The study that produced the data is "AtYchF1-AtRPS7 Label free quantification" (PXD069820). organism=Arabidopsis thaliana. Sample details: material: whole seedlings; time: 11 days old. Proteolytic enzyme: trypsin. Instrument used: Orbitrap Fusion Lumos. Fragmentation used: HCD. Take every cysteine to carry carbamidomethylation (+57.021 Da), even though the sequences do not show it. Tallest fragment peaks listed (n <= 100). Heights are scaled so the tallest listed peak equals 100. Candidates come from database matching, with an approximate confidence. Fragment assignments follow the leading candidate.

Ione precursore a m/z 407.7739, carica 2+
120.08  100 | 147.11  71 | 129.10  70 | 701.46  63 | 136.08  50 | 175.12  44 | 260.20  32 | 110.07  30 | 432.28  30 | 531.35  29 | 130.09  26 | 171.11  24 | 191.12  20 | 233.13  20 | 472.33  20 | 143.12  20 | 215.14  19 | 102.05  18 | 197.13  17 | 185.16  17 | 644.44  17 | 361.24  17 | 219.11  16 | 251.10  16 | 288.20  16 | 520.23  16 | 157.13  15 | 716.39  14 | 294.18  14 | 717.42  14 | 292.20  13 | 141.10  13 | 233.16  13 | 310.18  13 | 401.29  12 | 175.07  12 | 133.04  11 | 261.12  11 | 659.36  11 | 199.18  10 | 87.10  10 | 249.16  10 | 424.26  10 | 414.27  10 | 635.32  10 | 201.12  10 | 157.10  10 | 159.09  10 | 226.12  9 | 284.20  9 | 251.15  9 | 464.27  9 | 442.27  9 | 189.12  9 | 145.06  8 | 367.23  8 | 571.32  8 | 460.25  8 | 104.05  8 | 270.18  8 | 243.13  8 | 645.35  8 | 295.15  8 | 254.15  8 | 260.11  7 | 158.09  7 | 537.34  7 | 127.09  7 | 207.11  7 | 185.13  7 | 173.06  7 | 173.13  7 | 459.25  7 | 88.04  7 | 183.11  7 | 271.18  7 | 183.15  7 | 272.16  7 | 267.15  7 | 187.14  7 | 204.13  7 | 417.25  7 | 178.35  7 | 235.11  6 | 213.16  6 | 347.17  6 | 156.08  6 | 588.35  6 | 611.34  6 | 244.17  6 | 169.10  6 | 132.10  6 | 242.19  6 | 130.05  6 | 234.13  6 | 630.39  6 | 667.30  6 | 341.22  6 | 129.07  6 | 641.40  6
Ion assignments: y1-H2O = 129.10, y1-NH3 = 130.09, a2 = 143.12, y1 = 147.11, b2 = 171.11, y2-H2O = 242.19, int. VAT-H2O = 254.15, y2 = 260.20, int. GLV = 270.18, int. VAT = 272.16, b3 = 284.20, int. GLVA = 341.22, y3 = 361.24, y4-H2O = 414.27, y4 = 432.28, y5 = 531.35, b6-H2O = 537.34, y6 = 644.44, y7 = 701.46
Proposed peptide: LGLVATIK
Chance of being right: 0.99
Other possibilities: n/a
Chemical formula: C38H71N9O10 | Explained intensity: 32% | Bonds covered: 7 of 7 | Precursor neutral mass: 813.533 Da | Order taken from the database: none